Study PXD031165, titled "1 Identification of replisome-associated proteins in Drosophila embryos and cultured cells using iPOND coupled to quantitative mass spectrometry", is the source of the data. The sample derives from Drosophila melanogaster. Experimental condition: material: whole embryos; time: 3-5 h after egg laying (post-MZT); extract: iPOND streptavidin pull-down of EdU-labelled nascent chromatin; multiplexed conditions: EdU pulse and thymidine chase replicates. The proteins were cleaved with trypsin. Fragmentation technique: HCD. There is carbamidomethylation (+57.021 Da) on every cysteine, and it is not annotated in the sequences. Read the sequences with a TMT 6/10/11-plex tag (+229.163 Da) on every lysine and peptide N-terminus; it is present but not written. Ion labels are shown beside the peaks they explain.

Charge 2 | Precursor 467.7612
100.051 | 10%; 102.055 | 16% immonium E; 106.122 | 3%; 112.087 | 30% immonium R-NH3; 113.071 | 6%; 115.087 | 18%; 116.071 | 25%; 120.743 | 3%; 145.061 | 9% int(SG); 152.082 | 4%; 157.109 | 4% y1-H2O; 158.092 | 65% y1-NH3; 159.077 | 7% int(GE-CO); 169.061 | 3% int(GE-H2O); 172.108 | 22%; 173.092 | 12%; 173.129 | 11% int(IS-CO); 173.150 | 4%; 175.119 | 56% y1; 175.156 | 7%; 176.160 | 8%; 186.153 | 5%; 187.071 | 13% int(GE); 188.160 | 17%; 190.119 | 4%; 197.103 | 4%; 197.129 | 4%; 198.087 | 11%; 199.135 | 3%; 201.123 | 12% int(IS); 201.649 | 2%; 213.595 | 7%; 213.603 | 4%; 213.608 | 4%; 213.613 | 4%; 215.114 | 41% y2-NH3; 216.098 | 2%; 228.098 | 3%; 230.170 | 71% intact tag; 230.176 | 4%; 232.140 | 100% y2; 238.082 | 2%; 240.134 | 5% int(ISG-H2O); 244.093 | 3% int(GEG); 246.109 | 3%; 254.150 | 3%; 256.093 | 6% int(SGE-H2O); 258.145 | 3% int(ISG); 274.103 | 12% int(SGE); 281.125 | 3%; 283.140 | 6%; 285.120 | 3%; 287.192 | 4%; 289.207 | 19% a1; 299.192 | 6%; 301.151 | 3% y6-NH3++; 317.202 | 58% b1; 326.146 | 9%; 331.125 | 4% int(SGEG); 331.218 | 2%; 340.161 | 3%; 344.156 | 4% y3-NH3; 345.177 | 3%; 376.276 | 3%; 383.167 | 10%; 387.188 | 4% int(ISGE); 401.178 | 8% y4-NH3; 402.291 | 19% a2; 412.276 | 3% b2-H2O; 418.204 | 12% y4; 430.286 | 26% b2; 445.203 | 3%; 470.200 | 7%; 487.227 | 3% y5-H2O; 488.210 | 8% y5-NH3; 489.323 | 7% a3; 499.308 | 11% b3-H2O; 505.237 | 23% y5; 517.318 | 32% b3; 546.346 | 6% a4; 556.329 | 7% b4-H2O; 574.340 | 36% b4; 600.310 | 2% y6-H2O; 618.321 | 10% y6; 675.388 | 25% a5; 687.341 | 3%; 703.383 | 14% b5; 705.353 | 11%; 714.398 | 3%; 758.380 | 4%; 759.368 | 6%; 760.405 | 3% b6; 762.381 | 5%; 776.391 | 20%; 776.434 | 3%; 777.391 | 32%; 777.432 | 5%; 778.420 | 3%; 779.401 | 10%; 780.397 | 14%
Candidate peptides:
1) SISGEGR: 0.95
Modifications: only the fixed ones
Chemical formula: C35[13C]4H68N11[15N]O14
Calculated monoisotopic mass: 933.5082 Da
Bond coverage: 6 of 6
Order not shown by the fragments: none